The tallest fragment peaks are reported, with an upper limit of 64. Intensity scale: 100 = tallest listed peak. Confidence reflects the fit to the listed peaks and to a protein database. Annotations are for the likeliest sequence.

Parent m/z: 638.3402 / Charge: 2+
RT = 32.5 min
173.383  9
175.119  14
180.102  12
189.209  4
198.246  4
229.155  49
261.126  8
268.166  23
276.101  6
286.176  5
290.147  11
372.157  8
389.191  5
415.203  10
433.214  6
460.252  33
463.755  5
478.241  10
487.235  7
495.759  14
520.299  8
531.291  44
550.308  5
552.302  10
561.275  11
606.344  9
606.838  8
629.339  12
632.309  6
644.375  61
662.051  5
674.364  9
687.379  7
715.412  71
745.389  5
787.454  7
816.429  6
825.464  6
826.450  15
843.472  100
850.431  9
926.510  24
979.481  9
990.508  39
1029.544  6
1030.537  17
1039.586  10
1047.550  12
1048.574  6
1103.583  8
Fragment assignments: 175.119 = y1 | 261.126 = internal LM[Oxidation] | 268.166 = b3-H2O | 276.101 = internal M[Oxidation]Q | 286.176 = b3 | 290.147 = y2 | 415.203 = b4-H2O | 433.214 = b4 | 460.252 = y4 | 463.755 = y9-CH4SO^2 | 495.759 = y9^2 | 520.299 = y10-CH4SO^2 | 531.291 = y5 | 552.302 = y10^2 | 561.275 = b5 | 606.344 = precursor-CH4SO^2 | 629.339 = precursor-H2O^2 | 632.309 = b6 | 644.375 = y6 | 715.412 = y7 | 745.389 = b7 | 816.429 = b8 | 825.464 = y8-H2O | 826.450 = y8-NH3 | 843.472 = y8 | 926.510 = y9-CH4SO | 990.508 = y9 | 1039.586 = y10-CH4SO | 1103.583 = y10
Ranking:
* ATLM[Oxidation]QALAGIDR, 0.99
PTMs: oxidation on M4
Precursor mass error: +0.5 ppm
Share of listed intensity explained: 74%
Bond coverage: 9 of 11
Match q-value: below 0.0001
Source protein: Uncharacterized protein (FEAC_12810, A0A0D8FV17)
Protein positions: 191-202
Organism: Ferrimicrobium acidiphilum
Residues whose order the peaks leave open: A1-T2, G9-I10

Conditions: The sample was obtained from Ferrimicrobium acidiphilum DSM 19497. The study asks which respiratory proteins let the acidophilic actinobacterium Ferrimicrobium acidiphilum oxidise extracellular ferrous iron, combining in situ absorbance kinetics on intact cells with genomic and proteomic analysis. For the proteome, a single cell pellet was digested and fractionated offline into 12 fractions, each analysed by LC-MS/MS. Sample conditions: strain: DSM 19497; material: cells. Enzymatic digestion was performed using trypsin. The mass spectrometer used was Orbitrap Fusion, with HCD as the fragmentation method.